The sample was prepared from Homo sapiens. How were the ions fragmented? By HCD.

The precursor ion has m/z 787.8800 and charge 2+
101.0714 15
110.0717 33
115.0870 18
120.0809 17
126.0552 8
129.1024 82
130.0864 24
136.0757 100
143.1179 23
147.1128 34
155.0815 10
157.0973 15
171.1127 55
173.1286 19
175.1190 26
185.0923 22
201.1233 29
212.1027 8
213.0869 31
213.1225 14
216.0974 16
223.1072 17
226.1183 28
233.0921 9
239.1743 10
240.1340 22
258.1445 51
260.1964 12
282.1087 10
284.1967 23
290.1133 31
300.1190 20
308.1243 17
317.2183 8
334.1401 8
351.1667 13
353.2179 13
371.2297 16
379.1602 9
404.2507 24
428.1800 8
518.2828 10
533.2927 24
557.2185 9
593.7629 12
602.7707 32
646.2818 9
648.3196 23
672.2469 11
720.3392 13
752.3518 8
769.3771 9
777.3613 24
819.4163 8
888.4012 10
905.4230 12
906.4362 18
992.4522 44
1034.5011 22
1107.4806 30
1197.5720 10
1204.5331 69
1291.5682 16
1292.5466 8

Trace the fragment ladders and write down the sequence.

The precursor appears at m/z 787.8800 with charge 2+; its neutral mass is 1573.745 Da.

The y series goes from the C-terminus, and its starting value is water plus a proton (19.018):
y1 147.1128: +128.0950 = K
y2 260.1964: +113.0836 = L/I
y3 317.2183: +57.0219 = G
y4 404.2507: +87.0324 = S
y5 533.2927: +129.0420 = E
y6 648.3196: +115.0269 = D
y7 777.3613: +129.0417 = E
y8 905.4230: +128.0617 = Q
y9 992.4522: +87.0292 = S
y10 1107.4806: +115.0284 = D
y11 1204.5331: +97.0525 = P
y12 1291.5682: +87.0351 = S
Delta mass, final y ion to intact peptide (MH+): 283.18 = a gap (residues unknown)

b-ion ladder, read starting at the N-terminus, from a single proton (1.007):
b2 171.1127: +170.1054 = a gap consistent with A + V, or G + L/I
b3 284.1967: +113.0840 = L/I
b4 371.2297: +87.0330 = S

Combined: <170.1054>LSPDSQEDESGLK. These steps give only the mass of each gap. Read L as L or I.

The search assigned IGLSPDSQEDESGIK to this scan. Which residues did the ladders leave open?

170.1054: IG, 170.106 by calculation
Total: 1573.747 Da calculated, 1573.745 Da from the precursor.

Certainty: 99%
Identified fragments: 147.1128 y1 | 260.1964 y2 | 317.2183 y3 | 404.2507 y4 | 533.2927 y5 | 648.3196 y6 | 777.3613 y7 | 905.4230 y8 | 992.4522 y9 | 1107.4806 y10 | 1204.5331 y11 | 602.7707 y11++ | 1291.5682 y12 | 646.2818 y12++ | 171.1127 b2 | 284.1967 b3 | 371.2297 b4 | 129.1024 y1-H2O | 130.0864 y1-NH3 | 888.4012 y8-NH3 | 593.7629 y11-H2O++ | 353.2179 b4-H2O | 143.1179 a2 | 240.1340 int GLS-H2O | 258.1445 int GLS | 282.1087 int SPD-H2O | 300.1190 int SPD | 428.1800 int PDSQ | 557.2185 int PDSQE | 672.2469 int PDSQED | 101.0714 Q immonium